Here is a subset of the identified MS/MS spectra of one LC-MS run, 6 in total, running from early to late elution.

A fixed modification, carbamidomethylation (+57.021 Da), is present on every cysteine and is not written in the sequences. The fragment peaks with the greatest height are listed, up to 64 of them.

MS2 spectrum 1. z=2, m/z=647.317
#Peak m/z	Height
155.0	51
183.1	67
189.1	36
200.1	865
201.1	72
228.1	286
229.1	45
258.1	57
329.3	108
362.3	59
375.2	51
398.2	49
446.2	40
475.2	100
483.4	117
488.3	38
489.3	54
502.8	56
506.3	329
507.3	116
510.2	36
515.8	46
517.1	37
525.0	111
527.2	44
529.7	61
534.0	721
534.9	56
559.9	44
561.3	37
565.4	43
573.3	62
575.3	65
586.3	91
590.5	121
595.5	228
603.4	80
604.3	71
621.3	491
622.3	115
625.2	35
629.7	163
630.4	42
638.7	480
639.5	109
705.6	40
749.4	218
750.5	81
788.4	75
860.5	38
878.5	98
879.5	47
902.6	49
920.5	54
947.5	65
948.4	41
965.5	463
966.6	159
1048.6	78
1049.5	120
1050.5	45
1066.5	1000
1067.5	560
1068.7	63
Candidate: NITSEKN(+0.98)GSSQK [99%]
Calculated mass: 1292.6208 Da
Share of listed intensity explained: 78%
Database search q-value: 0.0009
Neutral mass: 1292.619 Da
Peak assignments:
ion	m/z
y10	1066.5
a2	200.1
y10^2	534.0
y10 isotope	1067.5
y6	621.3
p-H2O^2	638.7
y9	965.5
y5	506.3
b2	228.1
y7	749.4
y9 isotope	966.6
y11^2	590.5
y10-NH3	1049.5
y9^2	483.4
y5 isotope	507.3
y6 isotope	622.3
y10-H2O^2	525.0
b3	329.3
y8	878.5
y7 isotope	750.5
y6-H2O	603.4
y10-H2O	1048.6
b7	788.4
y9-H2O	947.5
y3	362.3
y5-NH3	489.3
y7^2	375.2
b4-H2O	398.2
y8 isotope	879.5
y10-NH3 isotope	1050.5
y5-H2O	488.3
y8-H2O	860.5

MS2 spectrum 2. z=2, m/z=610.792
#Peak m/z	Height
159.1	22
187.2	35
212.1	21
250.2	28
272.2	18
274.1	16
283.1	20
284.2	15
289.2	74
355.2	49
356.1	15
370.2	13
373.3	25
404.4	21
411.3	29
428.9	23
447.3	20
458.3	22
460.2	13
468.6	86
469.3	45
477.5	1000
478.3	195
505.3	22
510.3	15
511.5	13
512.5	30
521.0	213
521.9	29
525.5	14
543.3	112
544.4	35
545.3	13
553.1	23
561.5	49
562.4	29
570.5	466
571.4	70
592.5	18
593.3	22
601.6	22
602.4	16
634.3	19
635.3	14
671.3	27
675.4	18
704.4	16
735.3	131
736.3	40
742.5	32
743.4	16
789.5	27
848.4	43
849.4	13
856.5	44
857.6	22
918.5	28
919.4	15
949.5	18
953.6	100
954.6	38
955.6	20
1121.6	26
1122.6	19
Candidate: VGDTITETN(+0.98)NR [85%] or VGDTITETNN(+0.98)R [5%]
The fragments leave the site open.
Calculated mass: 1219.5681 Da
Share of listed intensity explained: 15%
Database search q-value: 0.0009
Neutral mass: 1219.569 Da
Peak assignments (best match):
ion	m/z
y6	735.3
y2	289.2
y10^2	561.5
b4-H2O	355.2
y7	848.4
y6 isotope	736.3
a8	789.5
y10	1121.6
b4	373.3
a5	458.3
y4	505.3
y3	404.4
y10 isotope	1122.6
b4-H2O isotope	356.1
y7 isotope	849.4

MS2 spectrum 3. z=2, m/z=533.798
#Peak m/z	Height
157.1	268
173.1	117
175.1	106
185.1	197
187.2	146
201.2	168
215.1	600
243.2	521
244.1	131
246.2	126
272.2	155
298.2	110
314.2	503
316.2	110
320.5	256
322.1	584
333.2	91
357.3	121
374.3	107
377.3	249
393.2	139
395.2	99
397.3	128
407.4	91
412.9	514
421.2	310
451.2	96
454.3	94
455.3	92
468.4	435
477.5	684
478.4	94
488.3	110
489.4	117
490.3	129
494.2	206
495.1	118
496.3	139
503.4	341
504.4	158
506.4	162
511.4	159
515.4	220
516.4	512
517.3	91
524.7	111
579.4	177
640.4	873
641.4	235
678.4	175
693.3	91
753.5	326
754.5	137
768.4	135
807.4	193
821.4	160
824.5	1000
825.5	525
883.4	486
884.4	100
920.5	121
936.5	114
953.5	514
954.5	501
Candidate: IEAIHEQVK [99%]
Calculated mass: 1065.5819 Da
Share of listed intensity explained: 50%
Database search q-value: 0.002
Neutral mass: 1065.581 Da
Peak assignments:
ion	m/z
y7	824.5
y5	640.4
y8^2	477.5
a2	215.1
y7 isotope	825.5
b2	243.2
y7^2	412.9
y8	953.5
b3	314.2
y4	503.4
y6	753.5
y6^2	377.3
y5 isotope	641.4
y7-NH3	807.4
b7	821.4
y6 isotope	754.5
y2	246.2
b8	920.5
y8-NH3	936.5
y3	374.3
b6	693.3

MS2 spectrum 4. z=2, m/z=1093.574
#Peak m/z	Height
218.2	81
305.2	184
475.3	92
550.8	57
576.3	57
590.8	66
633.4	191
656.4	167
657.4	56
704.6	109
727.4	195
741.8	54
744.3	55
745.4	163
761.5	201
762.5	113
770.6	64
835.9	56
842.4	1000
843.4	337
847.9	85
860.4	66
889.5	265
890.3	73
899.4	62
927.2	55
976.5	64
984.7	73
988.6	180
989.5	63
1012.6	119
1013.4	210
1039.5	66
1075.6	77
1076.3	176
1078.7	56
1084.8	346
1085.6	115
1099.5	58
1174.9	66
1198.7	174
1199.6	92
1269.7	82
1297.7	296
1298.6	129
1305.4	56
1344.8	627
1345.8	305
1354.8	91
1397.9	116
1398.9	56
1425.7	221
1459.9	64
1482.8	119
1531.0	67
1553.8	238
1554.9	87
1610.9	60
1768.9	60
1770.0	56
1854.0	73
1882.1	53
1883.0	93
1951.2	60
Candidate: LREQEAN(+0.98)GISVVGAGAGTGISAK [99%]
Calculated mass: 2185.1339 Da
Share of listed intensity explained: 80%
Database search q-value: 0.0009
Neutral mass: 2185.133 Da
Peak assignments:
ion	m/z
b7	842.4
y16	1344.8
p-H2O^2	1084.8
b7 isotope	843.4
y16 isotope	1345.8
b12	1297.7
y11	889.5
b16	1553.8
b14	1425.7
y9	761.5
b6	727.4
y7	633.4
y3	305.2
y12	988.6
b11	1198.7
b5	656.4
b12 isotope	1298.6
b9	1012.6
b15	1482.8
y9 isotope	762.5
y8	704.6
b11 isotope	1199.6
y5	475.3
b13	1354.8
b16 isotope	1554.9
y15-H2O or a12	1269.7
y2	218.2
a20	1854.0
y11 isotope	890.3
a9	984.7
y18	1531.0
y14	1174.9
y17	1459.9
y12 isotope	989.5
b8	899.4
b21-H2O	1951.2
b19	1768.9
b17	1610.9
b10	1099.5
y6	576.3
b5 isotope	657.4
b15^2	741.8
b20	1882.1

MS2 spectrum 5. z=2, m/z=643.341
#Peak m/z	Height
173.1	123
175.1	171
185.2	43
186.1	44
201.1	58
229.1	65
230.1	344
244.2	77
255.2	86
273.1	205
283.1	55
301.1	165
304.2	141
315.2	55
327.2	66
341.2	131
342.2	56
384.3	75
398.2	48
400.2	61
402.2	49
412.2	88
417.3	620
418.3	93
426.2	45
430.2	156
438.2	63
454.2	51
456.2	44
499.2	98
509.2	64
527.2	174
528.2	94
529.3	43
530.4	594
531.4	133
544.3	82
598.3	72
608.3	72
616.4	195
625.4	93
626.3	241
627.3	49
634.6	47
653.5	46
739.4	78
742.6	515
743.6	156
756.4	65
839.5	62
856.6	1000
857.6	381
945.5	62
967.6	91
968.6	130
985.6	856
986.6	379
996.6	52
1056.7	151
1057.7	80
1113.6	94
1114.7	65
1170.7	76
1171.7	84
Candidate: N(+0.98)GGAENVLILER [98%]
Calculated mass: 1284.6674 Da
Share of listed intensity explained: 80%
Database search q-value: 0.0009
Neutral mass: 1284.667 Da
Peak assignments:
ion	m/z
y7	856.6
y8	985.6
y3	417.3
y4	530.4
y6	742.6
y7 isotope	857.6
y8 isotope	986.6
b3	230.1
b7-NH3	626.3
a4	273.1
b6-NH3	527.2
y1	175.1
b4	301.1
b5	430.2
y6 isotope	743.6
y9	1056.7
y2	304.2
y4 isotope	531.4
y8-NH3	968.6
b2	173.1
y10	1113.6
y3 isotope	418.3
y5-H2O	625.4
y8-H2O	967.6
b5-H2O	412.2
b6	544.3
y9 isotope	1057.7
b8-NH3	739.4
y11	1170.7
b8	756.4
y10 isotope	1114.7
y7-NH3	839.5
y3-NH3	400.2
b4-H2O	283.1
a5	402.2
b7-NH3 isotope	627.3

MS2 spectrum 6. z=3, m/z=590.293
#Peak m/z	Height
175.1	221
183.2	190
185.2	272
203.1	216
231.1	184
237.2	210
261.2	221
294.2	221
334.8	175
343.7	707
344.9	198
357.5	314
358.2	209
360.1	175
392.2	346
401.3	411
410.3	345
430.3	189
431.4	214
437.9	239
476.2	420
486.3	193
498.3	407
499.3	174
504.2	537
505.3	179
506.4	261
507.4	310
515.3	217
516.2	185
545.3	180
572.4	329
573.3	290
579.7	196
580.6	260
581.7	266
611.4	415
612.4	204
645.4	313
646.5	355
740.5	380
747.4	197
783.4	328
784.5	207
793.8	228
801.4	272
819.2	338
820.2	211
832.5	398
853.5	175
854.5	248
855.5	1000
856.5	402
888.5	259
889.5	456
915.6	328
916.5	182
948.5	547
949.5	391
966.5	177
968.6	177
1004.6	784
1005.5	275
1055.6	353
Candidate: GDGHHPLSIN(+0.98)ELGFFK [98%]
Calculated mass: 1767.8580 Da
Share of listed intensity explained: 28%
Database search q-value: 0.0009
Neutral mass: 1767.857 Da
Peak assignments:
ion	m/z
y7	855.5
b5	504.2
y5	611.4
b8^2	401.3
y4	498.3
y6	740.5
y9	1055.6
b8	801.4
b10-H2O^2	506.4
y2	294.2
b10^2	515.3
y5 isotope	612.4
b11^2	579.7
b5 isotope	505.3
y8	968.6
y4 isotope	499.3

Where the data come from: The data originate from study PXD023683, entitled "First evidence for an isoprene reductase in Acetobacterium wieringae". Sample details: organism: enrichment culture (Acetobacterium wieringae and Comamonas sp.); material: cells; medium: H2/bicarbonate minimal medium; treatment: isoprene; time: 10 days. For digestion, trypsin was used. Which instrument and fragmentation? Orbitrap Fusion Lumos and HCD. Fragment tolerance: 0.5 m/z.